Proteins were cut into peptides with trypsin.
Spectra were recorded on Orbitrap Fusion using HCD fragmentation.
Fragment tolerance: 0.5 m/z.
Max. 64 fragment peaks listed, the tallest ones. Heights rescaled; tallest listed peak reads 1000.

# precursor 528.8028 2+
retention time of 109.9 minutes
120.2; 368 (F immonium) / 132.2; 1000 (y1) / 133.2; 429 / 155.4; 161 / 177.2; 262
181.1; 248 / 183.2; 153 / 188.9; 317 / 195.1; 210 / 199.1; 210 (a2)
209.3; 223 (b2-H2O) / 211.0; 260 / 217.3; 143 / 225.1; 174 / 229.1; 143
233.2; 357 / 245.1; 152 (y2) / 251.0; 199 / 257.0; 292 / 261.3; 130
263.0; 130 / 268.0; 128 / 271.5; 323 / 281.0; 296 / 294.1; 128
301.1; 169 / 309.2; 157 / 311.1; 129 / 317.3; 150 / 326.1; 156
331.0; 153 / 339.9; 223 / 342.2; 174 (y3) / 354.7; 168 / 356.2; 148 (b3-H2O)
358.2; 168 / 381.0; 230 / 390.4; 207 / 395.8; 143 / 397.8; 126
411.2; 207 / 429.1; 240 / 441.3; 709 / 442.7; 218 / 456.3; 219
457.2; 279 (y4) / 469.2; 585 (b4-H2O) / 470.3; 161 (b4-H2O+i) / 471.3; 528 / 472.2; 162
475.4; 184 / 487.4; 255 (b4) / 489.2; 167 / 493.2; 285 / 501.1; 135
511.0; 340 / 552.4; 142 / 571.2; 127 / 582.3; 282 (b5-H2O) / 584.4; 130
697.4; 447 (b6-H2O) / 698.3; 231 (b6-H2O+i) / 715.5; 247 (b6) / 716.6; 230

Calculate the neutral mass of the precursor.
The value is 1055.591 Da, the product of (m/z − 1.00728) and 2.

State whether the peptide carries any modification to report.
None to report.

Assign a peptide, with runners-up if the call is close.
EPFILDPLL, almost certain, 98%